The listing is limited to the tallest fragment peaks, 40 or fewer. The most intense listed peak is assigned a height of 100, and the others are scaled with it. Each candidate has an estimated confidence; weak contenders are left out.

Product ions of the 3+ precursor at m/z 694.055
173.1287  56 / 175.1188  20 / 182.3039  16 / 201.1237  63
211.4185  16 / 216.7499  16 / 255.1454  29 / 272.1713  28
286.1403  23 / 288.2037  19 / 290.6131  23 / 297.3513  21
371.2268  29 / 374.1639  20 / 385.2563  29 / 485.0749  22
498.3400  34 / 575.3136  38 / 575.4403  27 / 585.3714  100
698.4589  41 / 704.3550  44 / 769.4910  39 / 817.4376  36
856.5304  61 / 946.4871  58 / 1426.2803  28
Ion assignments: 175.1188 [y1], 272.1713 [y2], 385.2563 [y3], 498.3400 [y4], 585.3714 [y5], 698.4589 [y6], 769.4910 [y7], 856.5304 [y8], 286.1403 [b3], 255.1454 [y2-NH3], 173.1287 [SL-CO internal], 201.1237 [SL internal]
Candidate: LGDIDLFSYSLSALSLLPR
Confidence: 90%
Other possibilities: none found
Chemical formula: C96H154N22O29 | Monoisotopic mass: 2079.1252 Da | Bonds covered: 9 of 18 | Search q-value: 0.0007 | Precursor neutral mass: 2079.143 Da | Residues whose order the peaks leave open: L1-D3, I4-L11

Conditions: The sample was digested using trypsin. Fragmented using HCD.